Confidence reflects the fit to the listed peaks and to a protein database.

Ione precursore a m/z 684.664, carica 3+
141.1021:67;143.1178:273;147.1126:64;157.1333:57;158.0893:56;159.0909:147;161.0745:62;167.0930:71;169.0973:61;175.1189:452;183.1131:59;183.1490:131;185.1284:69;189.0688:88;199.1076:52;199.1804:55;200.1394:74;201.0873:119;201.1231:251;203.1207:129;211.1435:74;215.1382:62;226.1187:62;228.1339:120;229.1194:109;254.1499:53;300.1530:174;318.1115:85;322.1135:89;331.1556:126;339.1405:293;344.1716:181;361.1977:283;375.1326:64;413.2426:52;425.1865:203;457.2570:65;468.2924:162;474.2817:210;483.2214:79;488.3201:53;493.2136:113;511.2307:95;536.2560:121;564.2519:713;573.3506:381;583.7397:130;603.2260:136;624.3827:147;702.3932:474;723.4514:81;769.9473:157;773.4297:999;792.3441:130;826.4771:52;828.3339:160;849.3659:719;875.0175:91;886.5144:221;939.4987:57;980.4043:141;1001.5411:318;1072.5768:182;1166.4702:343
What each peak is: internal AP-CO (141.1021) | internal IA-CO (157.1333) | imm W (159.0909) | internal MG-CO (161.0745) | internal AP (169.0973) | y1 (175.1189) | internal IA (185.1284) | internal MG (189.0688) | internal AE (201.0873) | internal DI-CO (201.1231) | internal PGA (226.1187) | internal DI (229.1194) | internal ADI (300.1530) | internal MAD (318.1115) | b7++ (331.1556) | b3 (339.1405) | y2-NH3 (344.1716) | y2 (361.1977) | internal GMAD (375.1326) | b9++ (425.1865) | y3-NH3 (457.2570) | y3 (474.2817) | b5 (493.2136) | internal PGAPMG (511.2307) | a6 (536.2560) | b6 (564.2519) | y4 (573.3506) | b12++ (583.7397) | internal PMGMAD (603.2260) | y5 (702.3932) | y6 (773.4297) | b8 (792.3441) | b9 (849.3659) | y7 (886.5144) | b10 (980.4043) | y8 (1001.5411) | y9 (1072.5768) | b12 (1166.4702)
Putative IDs:
1. (cam)-SGHPGAPMGMADIAEVLWR: low
2. SGH(cam)PGAPMGMADIAEVLWR: very low
The doubt is over which residue is modified.

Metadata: The sample derives from Escherichia coli. Proteins were cut into peptides with trypsin. These are HCD spectra acquired on Q Exactive.